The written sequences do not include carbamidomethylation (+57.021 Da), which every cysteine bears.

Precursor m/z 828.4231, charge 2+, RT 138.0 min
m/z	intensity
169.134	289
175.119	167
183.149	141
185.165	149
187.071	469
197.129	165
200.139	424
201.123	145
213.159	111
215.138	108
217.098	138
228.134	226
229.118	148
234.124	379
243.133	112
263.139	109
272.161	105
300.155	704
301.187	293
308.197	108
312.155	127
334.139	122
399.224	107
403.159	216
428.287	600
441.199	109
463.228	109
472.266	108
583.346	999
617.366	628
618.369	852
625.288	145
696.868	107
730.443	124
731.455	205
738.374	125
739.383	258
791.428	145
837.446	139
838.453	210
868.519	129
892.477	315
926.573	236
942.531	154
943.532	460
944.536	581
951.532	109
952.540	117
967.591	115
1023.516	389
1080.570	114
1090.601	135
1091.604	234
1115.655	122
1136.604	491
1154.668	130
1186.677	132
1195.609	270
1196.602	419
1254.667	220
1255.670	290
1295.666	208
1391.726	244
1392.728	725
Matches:
- GEFSVIMTSFEPALK, 99%
Modifications: none
Chemical formula: C76H118N16O23S
Share of listed intensity explained: 17%
Backbone bonds with an ion: 7 of 14
Protein: Na(+)/H(+) antiporter (napA3, O67823)
Species: Aquifex aeolicus
Observed mass: 1654.832 Da
Interpreted peaks:
169.134	289	?
175.119	167	?
183.149	141	?
185.165	149	?
187.071	469	b2
197.129	165	?
200.139	424	?
201.123	145	?
213.159	111	?
215.138	108	?
217.098	138	?
228.134	226	?
229.118	148	?
234.124	379	?
243.133	112	?
263.139	109	?
272.161	105	?
300.155	704	?
301.187	293	?
308.197	108	?
312.155	127	?
334.139	122	b3
399.224	107	?
403.159	216	b4-H2O
428.287	600	y4
441.199	109	?
463.228	109	?
472.266	108	?
583.346	999	?
617.366	628	?
618.369	852	?
625.288	145	?
696.868	107	?
730.443	124	?
731.455	205	?
738.374	125	?
739.383	258	?
791.428	145	y7
837.446	139	?
838.453	210	?
868.519	129	?
892.477	315	y8
926.573	236	?
942.531	154	?
943.532	460	?
944.536	581	?
951.532	109	?
952.540	117	?
967.591	115	?
1023.516	389	y9
1080.570	114	?
1090.601	135	?
1091.604	234	?
1115.655	122	?
1136.604	491	y10
1154.668	130	?
1186.677	132	?
1195.609	270	?
1196.602	419	?
1254.667	220	?
1255.670	290	?
1295.666	208	?
1391.726	244	?
1392.728	725	?

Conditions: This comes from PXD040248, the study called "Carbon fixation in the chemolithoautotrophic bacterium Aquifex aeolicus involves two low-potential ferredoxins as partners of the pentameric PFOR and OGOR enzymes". In terms of species, the sample is from Aquifex aeolicus. Experimental condition: strain: VF5; material: cells; medium: SME mineral medium with thiosulfate under H2/CO2; time: late exponential phase; extract: total protein extract (5% SDS), S-Trap digestion. Enzymatic digestion was performed using trypsin. The mass spectrometer used was Q Exactive, with HCD as the fragmentation method.